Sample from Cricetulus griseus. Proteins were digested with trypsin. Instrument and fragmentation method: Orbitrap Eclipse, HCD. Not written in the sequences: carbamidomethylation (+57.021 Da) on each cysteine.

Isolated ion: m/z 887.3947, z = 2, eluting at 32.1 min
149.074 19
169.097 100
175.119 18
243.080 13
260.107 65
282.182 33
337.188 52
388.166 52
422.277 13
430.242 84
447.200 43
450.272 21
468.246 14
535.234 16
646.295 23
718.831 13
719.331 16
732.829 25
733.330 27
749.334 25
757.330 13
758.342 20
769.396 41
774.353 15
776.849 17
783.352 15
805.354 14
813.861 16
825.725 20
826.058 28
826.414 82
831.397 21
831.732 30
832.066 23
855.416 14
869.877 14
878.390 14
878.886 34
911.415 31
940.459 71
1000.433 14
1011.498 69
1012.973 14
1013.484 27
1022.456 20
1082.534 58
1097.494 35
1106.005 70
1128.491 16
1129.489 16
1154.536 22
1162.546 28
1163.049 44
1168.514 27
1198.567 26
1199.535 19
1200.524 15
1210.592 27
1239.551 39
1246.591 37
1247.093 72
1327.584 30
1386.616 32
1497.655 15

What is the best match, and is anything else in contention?
MQQFAEQHQAQHSGF
Certainty: 99%

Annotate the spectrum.
243.08,b2-NH3
260.11,b2
388.17,b3
447.20,y4
535.23,b4
646.30,y6
732.83,b12^2
733.33,b12^2 13C
749.33,y13-NH3^2
757.33,y7-NH3
774.35,y7
878.39,prec-H2O^2
878.89,prec-NH3^2
911.42,y8
1000.43,b8
1128.49,b9
1129.49,b9 13C
1168.51,y10
1199.54,b10
1239.55,y11
1327.58,b11
1386.62,y12
1497.66,y13-NH3

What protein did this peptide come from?
NADH dehydrogenase [ubiquinone] flavoprotein 1, mitochondrial (Ndufv1, G3I3Y5), residues 450 to 464.